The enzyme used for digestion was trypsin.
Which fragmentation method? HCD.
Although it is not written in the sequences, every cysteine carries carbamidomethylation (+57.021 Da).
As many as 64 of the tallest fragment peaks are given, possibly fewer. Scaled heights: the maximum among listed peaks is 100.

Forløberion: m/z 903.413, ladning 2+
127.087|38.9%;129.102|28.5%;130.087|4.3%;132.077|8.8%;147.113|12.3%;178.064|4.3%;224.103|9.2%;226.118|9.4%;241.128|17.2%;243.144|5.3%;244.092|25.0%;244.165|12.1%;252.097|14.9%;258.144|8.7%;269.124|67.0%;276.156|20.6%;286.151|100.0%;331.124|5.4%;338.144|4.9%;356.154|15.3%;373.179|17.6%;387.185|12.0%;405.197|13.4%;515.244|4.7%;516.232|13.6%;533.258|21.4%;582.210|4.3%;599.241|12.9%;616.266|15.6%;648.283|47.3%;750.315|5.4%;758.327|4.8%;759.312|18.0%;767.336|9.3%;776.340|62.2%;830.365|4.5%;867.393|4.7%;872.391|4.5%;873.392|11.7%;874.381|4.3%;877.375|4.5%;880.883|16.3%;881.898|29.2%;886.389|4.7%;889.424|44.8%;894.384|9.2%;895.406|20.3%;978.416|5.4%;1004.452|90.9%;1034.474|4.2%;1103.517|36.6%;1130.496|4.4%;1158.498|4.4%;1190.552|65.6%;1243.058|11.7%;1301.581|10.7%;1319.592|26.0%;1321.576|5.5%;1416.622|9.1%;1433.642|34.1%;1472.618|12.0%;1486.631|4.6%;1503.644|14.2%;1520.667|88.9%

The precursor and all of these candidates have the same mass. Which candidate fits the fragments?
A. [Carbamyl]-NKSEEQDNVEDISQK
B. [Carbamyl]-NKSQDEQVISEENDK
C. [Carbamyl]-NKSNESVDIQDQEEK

Chosen: C ([Carbamyl]-NKSNESVDIQDQEEK).

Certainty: 98%
What each peak is:
| m/z | ion |
|---|---|
| 129.102 | y1-18 |
| 130.087 | y1-17 |
| 147.113 | y1 |
| 244.092 | int(NE) |
| 258.144 | y2-18 |
| 269.124 | b2-17 |
| 276.156 | y2 |
| 286.151 | b2 |
| 331.124 | int(SNE) |
| 356.154 | b3-17 |
| 373.179 | b3 |
| 387.185 | y3-18 |
| 405.197 | y3 |
| 515.244 | y4-18 |
| 516.232 | y4-17 |
| 533.258 | y4 |
| 599.241 | b5-17 |
| 616.266 | b5 |
| 648.283 | y5 |
| 758.327 | y6-18 |
| 759.312 | y6-17 |
| 776.340 | y6 |
| 830.365 | b14^2 |
| 872.391 | y7-17 |
| 889.424 | y7 |
| 1004.452 | y8 |
| 1103.517 | y9 |
| 1190.552 | y10 |
| 1301.581 | y11-18 |
| 1319.592 | y11 |
| 1416.622 | y12-17 |
| 1433.642 | y12 |
| 1503.644 | y13-17 |
| 1520.667 | y13 |